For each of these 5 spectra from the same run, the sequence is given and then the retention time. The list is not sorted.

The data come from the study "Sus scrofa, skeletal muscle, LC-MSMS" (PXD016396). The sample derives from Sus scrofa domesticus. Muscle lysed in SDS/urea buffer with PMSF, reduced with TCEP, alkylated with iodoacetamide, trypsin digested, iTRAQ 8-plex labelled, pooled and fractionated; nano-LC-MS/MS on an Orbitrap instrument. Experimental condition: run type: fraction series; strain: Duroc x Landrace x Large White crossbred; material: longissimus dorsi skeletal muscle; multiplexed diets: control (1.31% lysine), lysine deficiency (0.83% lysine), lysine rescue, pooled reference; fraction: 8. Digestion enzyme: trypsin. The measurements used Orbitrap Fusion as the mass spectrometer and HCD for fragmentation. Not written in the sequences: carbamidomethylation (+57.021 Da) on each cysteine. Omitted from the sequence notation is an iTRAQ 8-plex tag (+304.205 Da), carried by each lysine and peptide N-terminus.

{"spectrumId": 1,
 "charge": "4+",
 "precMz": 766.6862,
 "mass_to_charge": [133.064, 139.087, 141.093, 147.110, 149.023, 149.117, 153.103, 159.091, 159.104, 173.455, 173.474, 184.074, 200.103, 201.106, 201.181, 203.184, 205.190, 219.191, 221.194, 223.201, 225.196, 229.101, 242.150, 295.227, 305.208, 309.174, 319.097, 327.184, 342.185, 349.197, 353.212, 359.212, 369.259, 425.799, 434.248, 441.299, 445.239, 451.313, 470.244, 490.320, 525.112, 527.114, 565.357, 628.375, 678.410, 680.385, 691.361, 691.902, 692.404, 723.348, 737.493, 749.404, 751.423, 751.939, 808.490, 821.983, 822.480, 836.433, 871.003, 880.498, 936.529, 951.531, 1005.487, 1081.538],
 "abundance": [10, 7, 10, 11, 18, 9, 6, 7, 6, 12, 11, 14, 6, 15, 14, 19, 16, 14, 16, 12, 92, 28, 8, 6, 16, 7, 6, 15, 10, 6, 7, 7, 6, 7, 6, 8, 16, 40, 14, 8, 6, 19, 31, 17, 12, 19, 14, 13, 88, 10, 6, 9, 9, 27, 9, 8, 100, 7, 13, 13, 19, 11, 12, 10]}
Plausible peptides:
* KIEFEQFLPMLQAISN[Deamidated]NK [high]
Annotation:
342.19	internal LPM
369.26	b1 2+
425.80	b2 2+
451.31	y1
490.32	b3 2+
565.36	y2
628.38	b5 2+
680.39	y3
692.40	b6 2+
749.40	y4-H2O
822.48	b8 2+
871.00	b9 2+
880.50	y5
936.53	b10 2+
951.53	y6
Retention time: 69.8 min

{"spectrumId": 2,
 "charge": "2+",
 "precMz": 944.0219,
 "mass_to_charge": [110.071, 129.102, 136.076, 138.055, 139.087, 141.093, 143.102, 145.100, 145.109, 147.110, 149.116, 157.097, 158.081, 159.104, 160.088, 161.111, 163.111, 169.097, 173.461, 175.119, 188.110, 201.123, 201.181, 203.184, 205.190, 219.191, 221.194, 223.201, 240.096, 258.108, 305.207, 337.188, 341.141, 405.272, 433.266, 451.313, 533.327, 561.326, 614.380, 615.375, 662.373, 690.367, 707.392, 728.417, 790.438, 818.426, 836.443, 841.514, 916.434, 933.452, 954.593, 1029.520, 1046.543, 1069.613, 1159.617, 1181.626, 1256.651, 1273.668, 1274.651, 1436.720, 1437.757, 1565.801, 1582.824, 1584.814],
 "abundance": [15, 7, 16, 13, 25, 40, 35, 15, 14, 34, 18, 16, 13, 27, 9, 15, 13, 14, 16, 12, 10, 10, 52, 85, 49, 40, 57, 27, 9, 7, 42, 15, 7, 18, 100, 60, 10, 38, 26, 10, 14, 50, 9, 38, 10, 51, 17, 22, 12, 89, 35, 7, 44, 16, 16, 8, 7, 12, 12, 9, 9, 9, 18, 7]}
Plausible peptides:
* QQEQN[Deamidated]IINYK [very high]
Annotation:
136.08	Y immonium
240.10	internal QE-H2O
258.11	internal QE
405.27	a1
433.27	b1
451.31	y1
533.33	a2
561.33	b2
614.38	y2
662.37	a3
690.37	b3
728.42	y3
818.43	b4
841.51	y4
916.43	b5-NH3
933.45	b5
954.59	y5
1029.52	b6-NH3
1046.54	b6
1069.61	y6
1159.62	b7
1256.65	b8-NH3
1273.67	b8
1436.72	b9
1437.76	y9-NH3
Retention time: 40.2 min

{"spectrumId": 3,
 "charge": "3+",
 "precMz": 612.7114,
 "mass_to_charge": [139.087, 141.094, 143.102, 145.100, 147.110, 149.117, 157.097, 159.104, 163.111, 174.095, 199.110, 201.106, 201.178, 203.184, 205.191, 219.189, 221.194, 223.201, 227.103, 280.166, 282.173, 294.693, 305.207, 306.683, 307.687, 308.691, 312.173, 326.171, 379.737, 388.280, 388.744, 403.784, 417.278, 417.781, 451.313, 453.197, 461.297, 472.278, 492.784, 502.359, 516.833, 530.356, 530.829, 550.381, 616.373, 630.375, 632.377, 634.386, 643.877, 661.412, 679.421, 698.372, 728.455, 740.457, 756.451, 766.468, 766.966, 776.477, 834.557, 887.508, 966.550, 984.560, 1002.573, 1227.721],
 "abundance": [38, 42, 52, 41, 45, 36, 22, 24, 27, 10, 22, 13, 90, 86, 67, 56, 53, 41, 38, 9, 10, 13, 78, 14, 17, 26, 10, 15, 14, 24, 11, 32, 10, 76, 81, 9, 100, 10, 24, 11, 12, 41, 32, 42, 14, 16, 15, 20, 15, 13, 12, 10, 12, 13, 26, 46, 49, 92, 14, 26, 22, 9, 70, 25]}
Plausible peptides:
* PKPEPEVK [very high]
Annotation:
305.21	cleaved tag
379.74	y4-H2O 2+
388.74	y4 2+
417.78	b2 2+
451.31	y1
453.20	internal PEPE
492.78	y6-H2O 2+
530.83	b4 2+
550.38	y2
643.88	b6 2+
661.41	y3-H2O
679.42	y3
756.45	internal KPEP
776.48	y4
834.56	b2
887.51	y5-H2O
984.56	y6-H2O
1002.57	y6
Retention time: 25.4 min

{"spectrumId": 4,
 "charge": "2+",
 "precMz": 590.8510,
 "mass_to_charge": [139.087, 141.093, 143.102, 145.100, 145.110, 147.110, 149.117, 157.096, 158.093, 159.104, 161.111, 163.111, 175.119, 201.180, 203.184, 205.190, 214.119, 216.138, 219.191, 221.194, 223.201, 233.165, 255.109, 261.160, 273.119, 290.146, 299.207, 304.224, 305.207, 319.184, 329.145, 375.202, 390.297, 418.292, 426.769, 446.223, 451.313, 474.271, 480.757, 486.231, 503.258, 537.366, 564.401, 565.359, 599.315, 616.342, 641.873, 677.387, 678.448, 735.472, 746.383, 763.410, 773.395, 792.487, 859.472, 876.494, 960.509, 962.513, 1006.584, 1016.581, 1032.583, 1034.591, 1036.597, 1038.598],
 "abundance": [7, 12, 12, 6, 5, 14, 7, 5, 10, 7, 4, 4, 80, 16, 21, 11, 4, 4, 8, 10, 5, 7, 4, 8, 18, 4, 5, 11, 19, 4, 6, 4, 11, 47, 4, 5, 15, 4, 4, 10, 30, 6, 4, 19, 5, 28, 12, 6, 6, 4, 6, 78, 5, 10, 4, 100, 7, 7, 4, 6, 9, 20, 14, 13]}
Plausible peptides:
* IFLGGVDR [very high]
Annotation:
157.10	internal GV
158.09	y1-NH3
175.12	y1
214.12	internal GGV
233.17	internal FL-CO
261.16	internal FL
273.12	y2-NH3
290.15	y2
329.15	internal GGVD
375.20	internal FLGG
486.23	y5-NH3
503.26	y5
537.37	a2
599.32	y6-NH3
616.34	y6
678.45	b3
735.47	b4
746.38	y7-NH3
763.41	y7
792.49	b5
1006.58	b7
Retention time: 51.9 min

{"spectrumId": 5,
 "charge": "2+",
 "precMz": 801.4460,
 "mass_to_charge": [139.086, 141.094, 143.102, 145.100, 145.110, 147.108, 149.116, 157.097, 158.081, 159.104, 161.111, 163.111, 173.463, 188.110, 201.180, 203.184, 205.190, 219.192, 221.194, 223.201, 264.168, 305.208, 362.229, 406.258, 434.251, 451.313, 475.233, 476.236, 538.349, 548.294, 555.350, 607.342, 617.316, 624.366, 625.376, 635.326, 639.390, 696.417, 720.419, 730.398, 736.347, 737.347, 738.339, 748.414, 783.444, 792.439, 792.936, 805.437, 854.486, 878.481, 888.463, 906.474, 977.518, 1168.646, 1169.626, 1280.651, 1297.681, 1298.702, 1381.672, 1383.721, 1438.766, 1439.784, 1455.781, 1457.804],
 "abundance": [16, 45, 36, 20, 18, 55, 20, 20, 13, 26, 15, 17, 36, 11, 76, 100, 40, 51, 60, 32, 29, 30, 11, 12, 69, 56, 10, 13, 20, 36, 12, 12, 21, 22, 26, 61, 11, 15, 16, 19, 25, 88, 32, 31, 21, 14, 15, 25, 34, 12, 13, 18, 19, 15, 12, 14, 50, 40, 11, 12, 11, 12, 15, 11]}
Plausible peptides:
* ENSIGTASSK [very high]
Annotation:
406.26	a1
434.25	b1
451.31	y1
538.35	y2
548.29	b2
607.34	a3
617.32	b3-H2O
625.38	y3
635.33	b3
696.42	y4
720.42	a4
730.40	b4-H2O
748.41	b4
792.44	precursor-H2O 2+
792.94	precursor-NH3 2+
805.44	b5
854.49	y6
878.48	a6
888.46	b6-H2O
906.47	b6
977.52	b7
1168.65	y9
Retention time: 23.9 min